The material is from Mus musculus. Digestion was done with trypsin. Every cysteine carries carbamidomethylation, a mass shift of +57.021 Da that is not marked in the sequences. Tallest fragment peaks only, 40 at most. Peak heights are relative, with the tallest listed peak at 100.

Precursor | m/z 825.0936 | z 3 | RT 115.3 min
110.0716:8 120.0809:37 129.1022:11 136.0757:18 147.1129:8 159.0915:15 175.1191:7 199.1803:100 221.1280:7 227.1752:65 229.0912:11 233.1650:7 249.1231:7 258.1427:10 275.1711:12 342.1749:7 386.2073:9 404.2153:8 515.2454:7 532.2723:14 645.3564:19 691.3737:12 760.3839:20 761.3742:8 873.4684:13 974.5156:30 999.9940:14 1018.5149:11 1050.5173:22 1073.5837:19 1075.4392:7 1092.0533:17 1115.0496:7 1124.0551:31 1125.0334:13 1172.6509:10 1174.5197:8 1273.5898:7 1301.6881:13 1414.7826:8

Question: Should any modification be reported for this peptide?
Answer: Yes, it carries oxidation on M7.

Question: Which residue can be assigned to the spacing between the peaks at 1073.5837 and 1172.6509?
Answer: That is a gap of 99.0672, so it matches valine (V) (residue mass 99.0684).

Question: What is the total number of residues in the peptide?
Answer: 21 residues long.

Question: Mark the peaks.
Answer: [(110.0716, "immonium H"), (120.0809, "immonium F"), (129.1022, "y1-H2O"), (147.1129, "y1"), (199.1803, "a2"), (221.1280, "FT-CO internal"), (227.1752, "b2"), (249.1231, "FT internal"), (258.1427, "y2-NH3"), (275.1711, "y2"), (386.2073, "y3-H2O"), (404.2153, "y3"), (515.2454, "y4-NH3"), (532.2723, "y4"), (645.3564, "y5"), (760.3839, "y6"), (873.4684, "y7"), (974.5156, "y8"), (999.9940, "y17²⁺"), (1018.5149, "y18-CH4SO²⁺"), (1050.5173, "y18²⁺"), (1073.5837, "y9"), (1092.0533, "y19-CH4SO²⁺"), (1115.0496, "y19-H2O²⁺"), (1124.0551, "y19²⁺"), (1172.6509, "y10"), (1301.6881, "y11"), (1414.7826, "y12")]

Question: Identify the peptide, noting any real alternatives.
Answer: ILFTGNM(+15.99)EHLEVVTLDIQEQK
Confidence in the match: 0.99
Other contenders: none in contention

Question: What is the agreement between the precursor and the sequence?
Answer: The calculated value is m/z 825.0930, and the resulting error is +0.8 ppm.

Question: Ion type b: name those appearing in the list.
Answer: b2.

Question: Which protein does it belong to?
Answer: Low-density lipoprotein receptor-related protein 2 (Lrp2, A2ARV4), residues 1913 to 1933.

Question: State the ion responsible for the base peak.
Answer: m/z 199.1803: a2, the first 2 residues (IL), charge 1+, minus CO.